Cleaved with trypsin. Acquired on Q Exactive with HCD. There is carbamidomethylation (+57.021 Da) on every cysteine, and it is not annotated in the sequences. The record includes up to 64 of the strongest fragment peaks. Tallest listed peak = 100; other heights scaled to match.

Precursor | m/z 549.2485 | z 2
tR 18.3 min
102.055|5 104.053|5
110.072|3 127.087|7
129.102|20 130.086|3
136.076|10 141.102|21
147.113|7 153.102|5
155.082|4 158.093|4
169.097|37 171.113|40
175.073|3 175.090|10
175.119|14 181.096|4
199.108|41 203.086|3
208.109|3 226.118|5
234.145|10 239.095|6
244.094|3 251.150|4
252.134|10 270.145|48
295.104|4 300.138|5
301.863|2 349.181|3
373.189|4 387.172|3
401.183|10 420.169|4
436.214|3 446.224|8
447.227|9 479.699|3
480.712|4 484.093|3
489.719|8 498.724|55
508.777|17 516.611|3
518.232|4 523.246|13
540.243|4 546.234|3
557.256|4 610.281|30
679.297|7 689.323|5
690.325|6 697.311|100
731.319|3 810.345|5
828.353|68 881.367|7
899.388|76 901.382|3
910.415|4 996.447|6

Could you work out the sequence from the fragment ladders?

The neutral mass calculated from the precursor m/z 549.2485 and charge 2+ is 1096.482 Da.

y ladder from the C-terminus, baseline water + proton = 19.018:
y1 175.119: +156.101 = R
y3 349.181: +174.062 = tentatively S + S
y4 436.214: +87.033 = S
y5 523.246: +87.032 = S
y6 610.281: +87.035 = S
y7 697.311: +87.030 = S
y8 828.353: +131.042 = M
y9 899.388: +71.035 = A
y10 996.447: +97.059 = P
Whole peptide (MH+) minus the last y ion: 101.04 = T

Series: b; read from: N-terminus; start: a proton (1.007):
b2 199.108: +198.101 = a gap, perhaps P + T
b3 270.145: +71.037 = A
b4 401.183: +131.038 = M

So far the sequence reads TPAMSSSS[174.062 Da]R, with masses in place of the unread parts.

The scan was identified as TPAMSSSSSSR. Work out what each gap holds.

174.062 = SS (calculated 174.064)
Peptide mass: 1096.482 Da (calculated).

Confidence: 99%
Fragment assignments: 104.053 is imm M; 141.102 is internal-PA-CO; 158.093 is y1-NH3; 169.097 is internal-PA; 171.113 is a2; 175.090 is internal-AM-CO; 175.119 is y1; 181.096 is b2-H2O; 199.108 is b2; 203.086 is internal-AM; 252.134 is b3-H2O; 270.145 is b3; 300.138 is internal-PAM; 349.181 is y3; 373.189 is a4; 387.172 is internal-PAMS; 401.183 is b4; 436.214 is y4; 489.719 is y10-H2O^2; 498.724 is y10^2; 523.246 is y5; 540.243 is p-H2O^2; 610.281 is y6; 679.297 is y7-H2O; 697.311 is y7; 810.345 is y8-H2O; 828.353 is y8; 899.388 is y9; 996.447 is y10